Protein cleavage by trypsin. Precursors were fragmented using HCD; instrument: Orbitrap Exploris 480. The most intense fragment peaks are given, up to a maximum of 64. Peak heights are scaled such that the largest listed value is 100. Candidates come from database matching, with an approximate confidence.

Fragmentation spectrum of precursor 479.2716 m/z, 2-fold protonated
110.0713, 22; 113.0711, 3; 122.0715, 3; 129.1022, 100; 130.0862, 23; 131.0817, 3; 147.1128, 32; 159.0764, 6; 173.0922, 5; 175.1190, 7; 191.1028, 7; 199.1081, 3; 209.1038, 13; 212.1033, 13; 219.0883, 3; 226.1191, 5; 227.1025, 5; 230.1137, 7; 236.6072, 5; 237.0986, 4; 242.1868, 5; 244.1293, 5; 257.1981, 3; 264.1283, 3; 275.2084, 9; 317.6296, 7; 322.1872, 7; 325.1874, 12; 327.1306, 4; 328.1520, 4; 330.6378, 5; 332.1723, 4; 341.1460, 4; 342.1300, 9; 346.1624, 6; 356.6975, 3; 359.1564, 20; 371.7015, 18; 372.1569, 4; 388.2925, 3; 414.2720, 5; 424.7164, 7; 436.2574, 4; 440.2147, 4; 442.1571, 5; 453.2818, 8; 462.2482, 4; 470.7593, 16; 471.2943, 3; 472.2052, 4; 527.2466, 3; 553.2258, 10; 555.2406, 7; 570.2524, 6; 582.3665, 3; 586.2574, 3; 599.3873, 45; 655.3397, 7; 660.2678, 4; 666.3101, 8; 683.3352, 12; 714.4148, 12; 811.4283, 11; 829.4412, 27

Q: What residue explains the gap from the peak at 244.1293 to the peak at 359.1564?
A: It works out to 115.0271, which fits aspartate (D) (residue mass 115.0269).

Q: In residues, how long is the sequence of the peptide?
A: Residues: 8.

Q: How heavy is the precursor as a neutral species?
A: The expression (m/z − 1.00728) × 2 evaluates to 956.529 Da.

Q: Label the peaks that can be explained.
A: {"147.1128": "y1 +K", "275.2084": "y2 +K", "388.2925": "y3 +L", "599.3873": "y5 +PN", "714.4148": "y6 +D", "829.4412": "y7 +D", "244.1293": "b2 +KD", "359.1564": "b3 +D", "570.2524": "b5 +PN", "683.3352": "b6 +L", "811.4283": "b7 +K", "129.1022": "y1-H2O", "130.0862": "y1-NH3", "257.1981": "y2-H2O", "582.3665": "y5-NH3", "226.1191": "b2-H2O", "227.1025": "b2-NH3", "341.1460": "b3-H2O", "342.1300": "b3-NH3", "553.2258": "b5-NH3", "666.3101": "b6-NH3", "655.3397": "a6", "470.7593": "prec-NH3++", "212.1033": "internal-PN", "242.1868": "internal-LK", "325.1874": "internal-PNL", "327.1306": "internal-DPN", "440.2147": "internal-DPNL", "442.1571": "internal-DDPN", "453.2818": "internal-PNLK"}

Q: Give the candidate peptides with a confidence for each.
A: KDDPNLKK (99%)

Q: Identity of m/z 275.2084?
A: That's y2 at m/z 275.2084, in other words the last 2 residues (KK), charge 1+.

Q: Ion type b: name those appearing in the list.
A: b2, b3, b5, b6 and b7.